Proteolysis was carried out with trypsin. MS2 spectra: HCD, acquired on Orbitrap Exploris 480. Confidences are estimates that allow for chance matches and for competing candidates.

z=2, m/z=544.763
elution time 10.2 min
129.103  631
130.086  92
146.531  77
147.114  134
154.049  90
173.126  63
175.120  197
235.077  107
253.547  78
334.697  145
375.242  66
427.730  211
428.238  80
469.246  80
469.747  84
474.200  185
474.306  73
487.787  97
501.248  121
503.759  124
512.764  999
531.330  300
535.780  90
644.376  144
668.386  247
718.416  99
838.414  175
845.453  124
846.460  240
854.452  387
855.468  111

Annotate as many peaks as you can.
y1 (175.120), y3 (375.242), y4 (474.306), y5 (531.330), y6 (668.386), y6^2 (334.697), y8 (854.452), y8^2 (427.730), y9^2 (501.248), b2 (235.077), y9-64^2 (469.246), parent-64^2 (512.764), y9-64^2 isotope (469.747)

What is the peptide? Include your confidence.
SM(ox)GEHGVSIR, 0.99

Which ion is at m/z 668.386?
m/z 668.386 is identified as y6, representing the last 6 residues (HGVSIR), charge 1+.